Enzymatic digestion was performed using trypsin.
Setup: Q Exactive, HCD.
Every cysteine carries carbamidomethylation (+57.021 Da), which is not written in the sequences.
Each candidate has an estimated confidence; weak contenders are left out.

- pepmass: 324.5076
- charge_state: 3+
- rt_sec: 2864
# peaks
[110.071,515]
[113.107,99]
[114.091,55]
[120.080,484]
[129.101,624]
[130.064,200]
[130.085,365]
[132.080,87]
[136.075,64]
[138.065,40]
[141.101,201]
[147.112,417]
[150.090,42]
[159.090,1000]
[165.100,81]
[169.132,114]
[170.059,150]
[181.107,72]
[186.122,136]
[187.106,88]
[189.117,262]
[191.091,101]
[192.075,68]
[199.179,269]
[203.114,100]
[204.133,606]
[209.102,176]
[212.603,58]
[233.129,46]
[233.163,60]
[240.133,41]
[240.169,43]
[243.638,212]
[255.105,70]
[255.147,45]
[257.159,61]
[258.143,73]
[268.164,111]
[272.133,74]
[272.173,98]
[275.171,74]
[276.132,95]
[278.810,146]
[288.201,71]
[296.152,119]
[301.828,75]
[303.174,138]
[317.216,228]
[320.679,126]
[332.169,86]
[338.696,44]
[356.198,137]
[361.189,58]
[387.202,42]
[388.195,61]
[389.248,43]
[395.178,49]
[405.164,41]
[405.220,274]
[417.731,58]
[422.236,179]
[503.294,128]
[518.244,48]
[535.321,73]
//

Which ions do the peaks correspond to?
147.112 (y1 +K) | 204.133 (y2 +G) | 317.216 (y3 +L) | 503.294 (y4 +W) | 320.679 (y5(2+) +H) | 356.198 (y6(2+) +A) | 129.101 (y1-H2O) | 130.085 (y1-NH3) | 186.122 (y2-H2O) | 187.106 (y2-NH3) | 243.638 (y4-NH3(2+)) | 268.164 (b3-CH4SO) | 405.220 (b4-CH4SO) | 233.129 (a2) | 303.174 (parent-CH4SO(3+)) | 181.107 (internal-AH-CO) | 209.102 (internal-AH) | 395.178 (internal-AHW) | 110.071 (imm H) | 159.090 (imm W)

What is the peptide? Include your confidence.
M[+15.9949]IAHWLGK
Confidence: 99%

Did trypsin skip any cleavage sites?
Missed cleavages: none.

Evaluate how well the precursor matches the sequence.
The error is -5.0 ppm, given a calculated m/z of 324.5092.

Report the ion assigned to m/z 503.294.
m/z 503.294 is identified as y4, representing the last 4 residues (WLGK), charge 1+.

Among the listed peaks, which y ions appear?
y1, y2, y3, y4, y5 and y6.